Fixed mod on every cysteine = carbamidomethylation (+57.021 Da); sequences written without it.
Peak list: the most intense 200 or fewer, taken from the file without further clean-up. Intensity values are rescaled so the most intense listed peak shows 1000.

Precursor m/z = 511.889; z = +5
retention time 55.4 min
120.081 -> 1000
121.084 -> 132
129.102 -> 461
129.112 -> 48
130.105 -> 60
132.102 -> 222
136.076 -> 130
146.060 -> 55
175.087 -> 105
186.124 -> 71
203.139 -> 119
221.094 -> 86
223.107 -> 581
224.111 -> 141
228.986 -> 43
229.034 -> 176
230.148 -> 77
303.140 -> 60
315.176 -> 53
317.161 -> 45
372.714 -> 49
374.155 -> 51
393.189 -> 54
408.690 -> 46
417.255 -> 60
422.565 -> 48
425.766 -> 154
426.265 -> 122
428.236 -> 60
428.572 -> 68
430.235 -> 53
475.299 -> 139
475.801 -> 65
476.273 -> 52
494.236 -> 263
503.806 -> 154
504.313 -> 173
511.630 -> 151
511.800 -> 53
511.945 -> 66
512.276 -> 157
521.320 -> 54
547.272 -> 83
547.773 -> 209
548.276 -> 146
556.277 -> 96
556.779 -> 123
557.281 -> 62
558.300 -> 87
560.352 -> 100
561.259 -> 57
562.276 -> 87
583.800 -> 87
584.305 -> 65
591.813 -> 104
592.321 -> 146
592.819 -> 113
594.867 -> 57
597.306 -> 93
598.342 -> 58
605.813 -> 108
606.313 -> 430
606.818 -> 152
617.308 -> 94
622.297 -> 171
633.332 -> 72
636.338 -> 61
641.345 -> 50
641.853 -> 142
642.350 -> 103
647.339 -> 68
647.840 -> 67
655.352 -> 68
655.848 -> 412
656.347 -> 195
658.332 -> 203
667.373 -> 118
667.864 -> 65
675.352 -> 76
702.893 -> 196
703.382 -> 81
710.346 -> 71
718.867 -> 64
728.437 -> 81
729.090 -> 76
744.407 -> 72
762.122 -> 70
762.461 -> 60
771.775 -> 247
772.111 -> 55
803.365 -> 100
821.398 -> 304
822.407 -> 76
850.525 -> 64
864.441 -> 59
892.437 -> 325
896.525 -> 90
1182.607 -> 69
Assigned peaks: {"393.189": "y3 +RAM[Oxidation]", "494.236": "y4 +T", "622.297": "y5 +Q", "675.352": "y13^2", "718.867": "y14^2 +S", "186.124": "b2 +KG", "850.525": "b8", "425.766": "b8^2", "475.299": "b9^2 +V", "503.806": "b10^2 +G", "560.352": "b11^2 +L", "896.525": "b18^2", "558.300": "y5-CH4SO", "303.140": "y5-NH3^2", "617.308": "y12-NH3^2", "710.346": "y14-NH3^2", "417.255": "b8-NH3^2", "594.867": "b12-H2O^2", "129.112": "immonium R", "426.265": "b8^2 M+1", "475.801": "b9^2 M+1"}
Top candidate: KGIRPAINVGLSVSRVGSAAQTRAM[Oxidation] [90%]
Modified residues: oxidation on M25 | Theoretical neutral mass: 2554.4126 Da | Intensity explained: 17% | Observed mass: 2554.409 Da

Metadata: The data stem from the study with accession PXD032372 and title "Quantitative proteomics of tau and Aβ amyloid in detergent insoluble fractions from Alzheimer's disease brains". The sample was taken from Homo sapiens. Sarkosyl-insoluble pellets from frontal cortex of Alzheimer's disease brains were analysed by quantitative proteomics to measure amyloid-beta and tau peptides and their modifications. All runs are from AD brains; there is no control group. Recorded for this sample: material: frontal cortex; clinical group: Alzheimer's disease. Proteins were proteolysed with Lys-N. The spectra come from Orbitrap Eclipse, and fragmentation was by HCD.